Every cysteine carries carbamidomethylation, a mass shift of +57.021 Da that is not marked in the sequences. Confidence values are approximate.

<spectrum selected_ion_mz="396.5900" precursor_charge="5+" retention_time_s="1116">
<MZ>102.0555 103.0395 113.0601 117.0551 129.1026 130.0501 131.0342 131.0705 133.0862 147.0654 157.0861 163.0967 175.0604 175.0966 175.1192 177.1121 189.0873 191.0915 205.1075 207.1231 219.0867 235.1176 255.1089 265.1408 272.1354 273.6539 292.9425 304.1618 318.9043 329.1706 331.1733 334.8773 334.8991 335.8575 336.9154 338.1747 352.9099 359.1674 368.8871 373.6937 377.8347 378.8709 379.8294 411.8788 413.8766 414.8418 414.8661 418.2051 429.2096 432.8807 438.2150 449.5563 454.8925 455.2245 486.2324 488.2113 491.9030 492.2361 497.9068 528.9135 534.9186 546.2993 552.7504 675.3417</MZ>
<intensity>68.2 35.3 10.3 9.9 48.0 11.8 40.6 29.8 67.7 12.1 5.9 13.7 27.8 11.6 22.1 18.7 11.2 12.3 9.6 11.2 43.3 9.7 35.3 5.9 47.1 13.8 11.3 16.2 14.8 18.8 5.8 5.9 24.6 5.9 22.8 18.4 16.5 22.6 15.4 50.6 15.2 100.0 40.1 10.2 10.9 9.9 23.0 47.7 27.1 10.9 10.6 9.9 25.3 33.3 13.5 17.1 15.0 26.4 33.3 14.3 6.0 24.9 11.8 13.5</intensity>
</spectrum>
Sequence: DRSEEERTTEAEKNER, probable
Precursor error: +7.5 ppm
Protein match: Moesin (MSN, P26038)
Position in protein: 502-517
Taxon: Homo sapiens
Precursor neutral mass: 1977.914 Da
Stretches of unproven order: D1-R2, R7-T9
Identified fragments: 102.0555 is E immonium, 175.1192 is y1, 255.1089 is b2-NH3, 265.1408 is y4-NH3^2+, 272.1354 is b2, 273.6539 is y4^2+, 304.1618 is y2, 329.1706 is y5-H2O^2+, 331.1733 is a3, 338.1747 is y5^2+, 359.1674 is b3, 373.6937 is y6^2+, 411.8788 is y10^3+, 418.2051 is y3, 429.2096 is y7-H2O^2+, 438.2150 is y7^2+, 454.8925 is y11^3+, 455.2245 is y11^3+ iso1, 488.2113 is b4, 497.9068 is y12^3+, 546.2993 is y4, 552.7504 is b9^2+, 675.3417 is y5

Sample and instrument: Sampled organism(s): Homo sapiens. Sample conditions: strain: K562; material: cytoplasmic fraction; extract: total protein; method: nanoLC-MS/MS Q Exactive Plus, data-dependent. Peptides were produced with trypsin as the protease. Fragmented using HCD.